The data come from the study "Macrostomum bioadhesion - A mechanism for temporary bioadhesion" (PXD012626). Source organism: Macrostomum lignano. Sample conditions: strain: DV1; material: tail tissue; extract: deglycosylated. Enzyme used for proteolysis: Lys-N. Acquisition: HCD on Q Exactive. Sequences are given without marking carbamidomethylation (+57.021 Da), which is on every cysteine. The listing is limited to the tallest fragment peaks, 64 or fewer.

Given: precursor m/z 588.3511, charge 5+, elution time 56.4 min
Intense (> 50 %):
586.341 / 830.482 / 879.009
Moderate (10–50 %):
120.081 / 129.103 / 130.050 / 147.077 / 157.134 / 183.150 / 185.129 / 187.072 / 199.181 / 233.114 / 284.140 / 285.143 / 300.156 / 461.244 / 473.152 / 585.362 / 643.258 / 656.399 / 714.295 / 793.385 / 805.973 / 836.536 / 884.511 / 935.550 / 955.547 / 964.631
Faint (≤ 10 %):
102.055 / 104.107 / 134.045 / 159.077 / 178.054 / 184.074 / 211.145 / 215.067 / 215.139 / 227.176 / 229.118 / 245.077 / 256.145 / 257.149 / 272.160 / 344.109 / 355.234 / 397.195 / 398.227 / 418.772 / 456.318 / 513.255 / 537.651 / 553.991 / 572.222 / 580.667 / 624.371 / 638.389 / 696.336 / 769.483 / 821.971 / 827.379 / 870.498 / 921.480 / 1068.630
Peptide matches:
1. KTLIEALDAIIPPERPTDKPLRLPLQ - high, 90%
Calculated monoisotopic mass: 2936.7063 Da
Matched intensity: 68%
Peptide ends: one end was not made by the enzyme
Residues whose order the peaks leave open: K1-I4, P13-D18, P20-L25
Fragment ions: 102.06 (imm. E), 130.05 (y1-NH3), 147.08 (y1), 157.13 (int. AL-CO), 159.08 (int. DA-CO), 183.15 (int. IP-CO), 185.13 (int. AL), 187.07 (int. DA), 199.18 (int. LI-CO), 211.15 (int. IP), 215.14 (int. TL), 227.18 (int. LI), 229.12 (int. LD), 300.16 (int. ALD), 418.77 (y7²⁺), 456.32 (b4), 553.99 (y14³⁺), 585.36 (b5), 586.34 (y15³⁺), 638.39 (b6-H2O), 656.40 (b6), 696.34 (int. PERPTD), 769.48 (b7), 830.48 (y14²⁺), 836.54 (y7), 879.01 (y15²⁺), 884.51 (b8), 935.55 (y16²⁺), 955.55 (b9), 964.63 (y8), 1068.63 (b10)